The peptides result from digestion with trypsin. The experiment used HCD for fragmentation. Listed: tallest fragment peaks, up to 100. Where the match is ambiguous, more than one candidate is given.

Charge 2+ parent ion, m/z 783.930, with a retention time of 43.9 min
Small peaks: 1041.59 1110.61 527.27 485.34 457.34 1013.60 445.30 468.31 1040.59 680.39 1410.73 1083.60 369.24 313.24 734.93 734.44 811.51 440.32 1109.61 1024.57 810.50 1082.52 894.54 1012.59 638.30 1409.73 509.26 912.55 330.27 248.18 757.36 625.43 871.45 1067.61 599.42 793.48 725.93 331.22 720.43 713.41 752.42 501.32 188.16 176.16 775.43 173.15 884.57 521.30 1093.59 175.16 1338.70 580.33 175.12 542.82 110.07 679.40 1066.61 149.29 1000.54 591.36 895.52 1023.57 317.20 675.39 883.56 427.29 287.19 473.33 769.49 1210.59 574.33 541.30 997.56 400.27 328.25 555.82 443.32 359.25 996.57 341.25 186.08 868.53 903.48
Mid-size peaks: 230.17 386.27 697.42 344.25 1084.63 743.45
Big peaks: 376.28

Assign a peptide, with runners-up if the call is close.
(tmt)-RVPDITEC(triox)K(tmt)
Probability: 90%

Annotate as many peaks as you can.
230.17,whole tag
359.25,y_1-NH3
376.28,y_1
386.27,b_1
457.34,a_2
468.31,b_2-NH3
485.34,b_2
509.26,y_2-H2O
527.27,y_2
638.30,y_3-H2O
679.40,b_4-H2O
680.39,b_4-NH3
697.42,b_4
757.36,y_4
793.48,b_5-NH3
810.50,b_5
1012.59,a_7
1023.57,b_7-NH3
1040.59,b_7
1082.52,y_7